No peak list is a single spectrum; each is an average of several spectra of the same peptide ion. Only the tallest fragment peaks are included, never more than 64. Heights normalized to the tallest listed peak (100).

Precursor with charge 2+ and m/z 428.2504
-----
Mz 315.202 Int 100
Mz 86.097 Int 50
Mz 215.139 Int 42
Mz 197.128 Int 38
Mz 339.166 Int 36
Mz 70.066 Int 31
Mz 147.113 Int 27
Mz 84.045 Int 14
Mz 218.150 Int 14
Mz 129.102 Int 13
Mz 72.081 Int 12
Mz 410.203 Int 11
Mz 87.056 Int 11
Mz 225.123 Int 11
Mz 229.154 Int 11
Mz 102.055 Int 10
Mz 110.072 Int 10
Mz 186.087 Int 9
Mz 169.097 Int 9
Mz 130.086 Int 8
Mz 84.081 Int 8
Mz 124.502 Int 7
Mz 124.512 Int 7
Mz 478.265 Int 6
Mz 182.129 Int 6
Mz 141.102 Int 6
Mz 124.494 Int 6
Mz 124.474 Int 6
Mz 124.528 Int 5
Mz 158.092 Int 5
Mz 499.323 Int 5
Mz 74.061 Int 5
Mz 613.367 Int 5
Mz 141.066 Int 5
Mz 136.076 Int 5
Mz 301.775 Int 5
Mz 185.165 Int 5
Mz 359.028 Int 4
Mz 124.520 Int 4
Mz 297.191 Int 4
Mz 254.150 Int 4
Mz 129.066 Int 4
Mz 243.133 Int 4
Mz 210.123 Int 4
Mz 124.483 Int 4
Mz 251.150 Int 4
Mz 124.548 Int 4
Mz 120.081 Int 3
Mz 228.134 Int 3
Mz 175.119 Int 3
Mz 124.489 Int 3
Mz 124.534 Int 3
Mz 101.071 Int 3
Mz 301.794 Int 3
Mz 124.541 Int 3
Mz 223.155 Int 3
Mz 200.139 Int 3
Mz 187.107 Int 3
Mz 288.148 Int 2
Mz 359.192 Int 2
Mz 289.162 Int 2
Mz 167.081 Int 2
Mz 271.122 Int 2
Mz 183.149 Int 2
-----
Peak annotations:
m/z 315.202: y3
m/z 86.097: immonium L/I
m/z 215.139: a2
m/z 339.166: b3-H2O
m/z 70.066: immonium P
m/z 147.113: y1
m/z 84.045: immonium E-H2O
m/z 218.150: y2
m/z 129.102: y1-H2O
m/z 410.203: b4-H2O
m/z 87.056: immonium N
m/z 225.123: b2-H2O
m/z 102.055: a1
m/z 186.087: int. NA
m/z 169.097: int. PA
m/z 130.086: y1-NH3
m/z 84.081: immonium K-NH3
m/z 141.102: int. PA-CO
m/z 158.092: int. NA-CO
m/z 499.323: y5
m/z 613.367: y6
m/z 297.191: y3-H2O
m/z 243.133: b2
m/z 228.134: int. LN
m/z 200.139: y2-H2O
Candidate peptides:
#1 ELNAIPAK 0.99
Formula: C38H66N10O12
Monoisotopic mass: 854.4862 Da
Share of listed intensity explained: 68%
Protein: Probable cyclic di-GMP phosphodiesterase PdeK (pdeK, P37649)
Species: Escherichia coli
Order not fixed by the main ion series: E1-L2, A4-I5

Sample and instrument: Sample: Escherichia coli. Precursors were fragmented using HCD.